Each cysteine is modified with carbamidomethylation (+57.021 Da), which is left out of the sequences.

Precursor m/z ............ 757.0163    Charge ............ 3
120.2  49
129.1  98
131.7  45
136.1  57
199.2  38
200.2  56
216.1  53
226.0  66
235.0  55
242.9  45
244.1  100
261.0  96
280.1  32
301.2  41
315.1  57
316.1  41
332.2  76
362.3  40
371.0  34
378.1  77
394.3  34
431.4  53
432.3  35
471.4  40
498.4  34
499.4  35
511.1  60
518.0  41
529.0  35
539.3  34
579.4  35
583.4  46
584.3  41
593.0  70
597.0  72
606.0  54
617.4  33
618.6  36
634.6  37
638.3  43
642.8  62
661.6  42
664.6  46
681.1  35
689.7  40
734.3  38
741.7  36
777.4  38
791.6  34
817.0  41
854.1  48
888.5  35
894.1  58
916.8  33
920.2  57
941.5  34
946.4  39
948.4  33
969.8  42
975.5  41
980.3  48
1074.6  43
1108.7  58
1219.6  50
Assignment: NEASSLCSALQGAGGQCFVAKN
Certainty: probable
Calculated monoisotopic mass: 2268.0263 Da
Explained intensity: 23%
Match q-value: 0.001
Neutral mass: 2268.027 Da
Order not fixed by the main ion series: N1-E2, S4-Q11, G12-A13, G14-F18, K21-N22
Explained peaks:
120.2  49 (F immonium)
129.1  98 (unknown)
131.7  45 (unknown)
136.1  57 (unknown)
199.2  38 (unknown)
200.2  56 (unknown)
216.1  53 (a2)
226.0  66 (unknown)
235.0  55 (unknown)
242.9  45 (unknown)
244.1  100 (b2)
261.0  96 (y2)
280.1  32 (unknown)
301.2  41 (unknown)
315.1  57 (b3)
316.1  41 (unknown)
332.2  76 (y3)
362.3  40 (unknown)
371.0  34 (unknown)
378.1  77 (unknown)
394.3  34 (unknown)
431.4  53 (y4)
432.3  35 (unknown)
471.4  40 (unknown)
498.4  34 (unknown)
499.4  35 (unknown)
511.1  60 (unknown)
518.0  41 (unknown)
529.0  35 (unknown)
539.3  34 (unknown)
579.4  35 (unknown)
583.4  46 (unknown)
584.3  41 (unknown)
593.0  70 (unknown)
597.0  72 (unknown)
606.0  54 (unknown)
617.4  33 (unknown)
618.6  36 (unknown)
634.6  37 (unknown)
638.3  43 (unknown)
642.8  62 (unknown)
661.6  42 (unknown)
664.6  46 (unknown)
681.1  35 (unknown)
689.7  40 (unknown)
734.3  38 (unknown)
741.7  36 (unknown)
777.4  38 (unknown)
791.6  34 (unknown)
817.0  41 (unknown)
854.1  48 (unknown)
888.5  35 (unknown)
894.1  58 (unknown)
916.8  33 (unknown)
920.2  57 (b18 2+ or b9)
941.5  34 (unknown)
946.4  39 (unknown)
948.4  33 (unknown)
969.8  42 (b19 2+)
975.5  41 (unknown)
980.3  48 (y9)
1074.6  43 (unknown)
1108.7  58 (y11)
1219.6  50 (unknown)

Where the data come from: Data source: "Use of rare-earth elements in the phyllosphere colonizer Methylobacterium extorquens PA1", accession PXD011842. Source species: Methylorubrum extorquens PA1. The sample: strain: PA1; material: bacterial cells. Peptides were produced with trypsin as the protease. Recorded with HCD fragmentation (instrument: Orbitrap Fusion). Fragments were measured at unit resolution, so match them within 0.5 m/z.